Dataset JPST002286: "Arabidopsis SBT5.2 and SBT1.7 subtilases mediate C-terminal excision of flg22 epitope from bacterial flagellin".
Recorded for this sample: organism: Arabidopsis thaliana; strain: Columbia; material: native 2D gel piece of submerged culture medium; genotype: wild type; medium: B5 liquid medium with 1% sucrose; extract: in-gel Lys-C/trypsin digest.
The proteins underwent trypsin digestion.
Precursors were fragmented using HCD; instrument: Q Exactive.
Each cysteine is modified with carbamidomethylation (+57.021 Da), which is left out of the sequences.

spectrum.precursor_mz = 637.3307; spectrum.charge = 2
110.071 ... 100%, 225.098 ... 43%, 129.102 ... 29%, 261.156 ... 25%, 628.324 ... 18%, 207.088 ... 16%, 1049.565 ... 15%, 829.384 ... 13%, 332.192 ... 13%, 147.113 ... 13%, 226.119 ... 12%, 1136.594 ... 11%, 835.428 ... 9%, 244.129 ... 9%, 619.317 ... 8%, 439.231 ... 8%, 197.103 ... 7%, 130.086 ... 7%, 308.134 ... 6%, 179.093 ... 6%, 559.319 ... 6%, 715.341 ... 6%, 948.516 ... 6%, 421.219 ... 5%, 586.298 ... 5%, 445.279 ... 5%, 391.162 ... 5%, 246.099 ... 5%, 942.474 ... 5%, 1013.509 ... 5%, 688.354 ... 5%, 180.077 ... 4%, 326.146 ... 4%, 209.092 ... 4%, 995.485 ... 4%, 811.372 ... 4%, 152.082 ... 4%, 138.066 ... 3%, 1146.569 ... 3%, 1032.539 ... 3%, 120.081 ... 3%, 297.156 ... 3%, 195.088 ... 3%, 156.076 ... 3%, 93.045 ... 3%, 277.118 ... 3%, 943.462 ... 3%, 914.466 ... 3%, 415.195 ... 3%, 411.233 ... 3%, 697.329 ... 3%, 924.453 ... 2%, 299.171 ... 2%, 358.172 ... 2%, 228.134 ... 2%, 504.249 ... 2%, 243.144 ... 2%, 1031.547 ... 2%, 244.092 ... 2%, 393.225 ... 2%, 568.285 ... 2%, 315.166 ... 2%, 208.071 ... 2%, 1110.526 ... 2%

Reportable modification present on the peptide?
No, none.

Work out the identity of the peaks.
393.225  y3 +FAR
835.428  y7
948.516  y8 +L
1049.565  y9 +T
1136.594  y10 +S
225.098  b2 +HS
326.146  b3 +T
439.231  b4 +L
1031.547  y9-H2O
1032.539  y9-NH3
207.088  b2-H2O
308.134  b3-H2O
421.219  b4-H2O
197.103  a2
411.233  a4
628.324  p-H2O++
110.071  imm(H)
120.081  imm(F)

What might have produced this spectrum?
HSTLISQNFAR, 90%

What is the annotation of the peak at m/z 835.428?
m/z 835.428 is assigned as y7, that is, the last 7 residues (ISQNFAR), charge 1+.

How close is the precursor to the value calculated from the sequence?
By calculation the m/z is 637.3360, which means an error of -8.3 ppm.